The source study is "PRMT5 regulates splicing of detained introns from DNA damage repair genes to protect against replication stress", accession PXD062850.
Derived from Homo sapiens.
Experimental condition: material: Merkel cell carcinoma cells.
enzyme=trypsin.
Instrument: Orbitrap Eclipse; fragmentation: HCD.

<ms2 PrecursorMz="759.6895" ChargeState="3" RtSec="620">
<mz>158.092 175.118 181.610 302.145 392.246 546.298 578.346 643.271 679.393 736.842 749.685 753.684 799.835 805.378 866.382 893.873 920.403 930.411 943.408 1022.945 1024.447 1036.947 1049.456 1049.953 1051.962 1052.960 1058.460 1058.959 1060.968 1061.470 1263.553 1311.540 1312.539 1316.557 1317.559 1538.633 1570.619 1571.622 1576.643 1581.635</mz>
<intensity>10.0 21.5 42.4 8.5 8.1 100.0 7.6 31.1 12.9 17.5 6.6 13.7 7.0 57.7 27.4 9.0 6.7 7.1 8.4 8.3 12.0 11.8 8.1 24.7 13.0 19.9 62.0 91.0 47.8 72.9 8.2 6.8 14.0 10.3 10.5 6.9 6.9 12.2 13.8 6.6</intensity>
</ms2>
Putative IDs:
1) (tmtpro)-SVSTPSEAGSQDSGDGAVGSR plus a sodium ion in place of a proton (+21.982 Da), site not determined (40%)
2) anything else (60%)
Peak identities: 175.12 y1 | 546.30 y6 | 805.38 y9 | 920.40 y10 | 1263.55 y14 | 799.84 y17(2+) | 893.87 y19(2+) | 943.41 y20(2+) | 392.25 b1 | 578.35 b3 | 679.39 b4 | 158.09 y1-17 | 302.15 y3-17 | 1581.64 y17-17 | 753.68 prec-18(3+)